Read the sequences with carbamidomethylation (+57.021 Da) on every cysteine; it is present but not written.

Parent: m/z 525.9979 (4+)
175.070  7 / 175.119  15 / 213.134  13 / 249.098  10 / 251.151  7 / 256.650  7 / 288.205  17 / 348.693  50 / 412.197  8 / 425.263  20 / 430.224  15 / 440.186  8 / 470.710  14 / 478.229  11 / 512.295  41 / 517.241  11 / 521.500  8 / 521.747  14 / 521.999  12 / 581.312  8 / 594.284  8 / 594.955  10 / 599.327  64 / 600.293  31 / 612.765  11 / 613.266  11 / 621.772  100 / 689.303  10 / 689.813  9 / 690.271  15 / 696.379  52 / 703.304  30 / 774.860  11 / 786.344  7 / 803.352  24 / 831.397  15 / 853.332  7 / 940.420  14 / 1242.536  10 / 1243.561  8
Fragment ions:
y1 +R 175.119
y2 +L 288.205
y3 +H 425.263
y3(2+) 213.134
y4 +S 512.295
y4(2+) 256.650
y5 +S 599.327
y6 +P 696.379
y6(2+) 348.693
y7(2+) +Y 430.224
y13(2+) 774.860
y14(2+) +L 831.397
y15(3+) +H 600.293
b2 +SS 175.070
b4 +QH 440.186
b11 1242.536
b11(2+) 621.772
b12(2+) +Y 703.304
y5-H2O 581.312
b11-H2O(2+) 612.765
b11-NH3(2+) 613.266
b14-H2O(2+) 786.344
a4 412.197
parent-H2O(4+) 521.500
parent-NH3(4+) 521.747
int HL 251.151
parent-NH3(4+) M+1 521.999
Matches:
* SSQHLSDRDTDYPSSHLR | 99%
Elemental formula: C86H133N29O33 | Share of listed intensity explained: 80% | Bond coverage: 11 of 17 | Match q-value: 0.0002 | From protein: Uncharacterized protein (RvY_05556-1, A0A1D1UW02) | Residues: 55-72

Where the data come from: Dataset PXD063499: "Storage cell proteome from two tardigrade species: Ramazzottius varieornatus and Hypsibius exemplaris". Organisms in this study: Ramazzottius varieornatus and Hypsibius exemplaris. Conditions of this sample: material: storage cells; treatment: starved 48 h. Proteolytic enzyme: trypsin. Fragment spectra were generated by HCD and measured on Orbitrap Exploris 480.